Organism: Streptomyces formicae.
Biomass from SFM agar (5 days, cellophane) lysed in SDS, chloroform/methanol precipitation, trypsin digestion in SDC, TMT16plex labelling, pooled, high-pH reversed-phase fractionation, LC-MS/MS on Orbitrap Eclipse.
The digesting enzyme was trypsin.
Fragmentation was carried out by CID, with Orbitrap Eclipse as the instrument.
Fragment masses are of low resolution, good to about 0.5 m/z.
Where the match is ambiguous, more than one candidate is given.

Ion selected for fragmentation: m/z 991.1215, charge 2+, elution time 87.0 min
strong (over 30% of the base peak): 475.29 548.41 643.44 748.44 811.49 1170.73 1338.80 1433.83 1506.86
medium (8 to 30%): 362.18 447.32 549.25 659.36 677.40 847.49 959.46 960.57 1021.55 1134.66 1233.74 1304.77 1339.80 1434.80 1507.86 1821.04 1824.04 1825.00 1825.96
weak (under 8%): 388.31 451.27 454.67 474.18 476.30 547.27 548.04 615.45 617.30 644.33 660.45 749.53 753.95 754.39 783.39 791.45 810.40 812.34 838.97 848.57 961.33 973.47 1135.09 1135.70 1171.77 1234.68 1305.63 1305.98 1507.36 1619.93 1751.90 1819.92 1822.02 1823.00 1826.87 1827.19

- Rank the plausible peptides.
  (tmtpro)-GLPAPAPLLVAEPK(tmtpro)
Estimated confidence: 99%

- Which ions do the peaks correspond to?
  362.18 [b(1)]; 447.32 [a(2)]; 451.27 [y(1)]; 475.29 [b(2)]; 476.30 [b(2) M+1]; 548.41 [y(2)]; 549.25 [y(2) M+1]; 615.45 [a(4)]; 643.44 [b(4)]; 644.33 [b(4) M+1]; 659.36 [y(3)-H2O]; 677.40 [y(3)]; 748.44 [y(4)]; 749.53 [y(4) M+1]; 753.95 [y(12)(2+)]; 783.39 [a(6)]; 810.40 [y(13)(2+)]; 811.49 [b(6)]; 812.34 [b(6) M+1]; 847.49 [y(5)]; 848.57 [y(5) M+1]; 960.57 [y(6)]; 1021.55 [b(8)]; 1134.66 [b(9)]; 1170.73 [y(8)]; 1171.77 [y(8) M+1]; 1233.74 [b(10)]; 1234.68 [b(10) M+1]; 1304.77 [b(11)]; 1305.63 [b(11) M+1]; 1338.80 [y(10)]; 1339.80 [y(10) M+1]; 1433.83 [b(12)]; 1434.80 [b(12) M+1]; 1506.86 [y(12)]; 1619.93 [y(13)]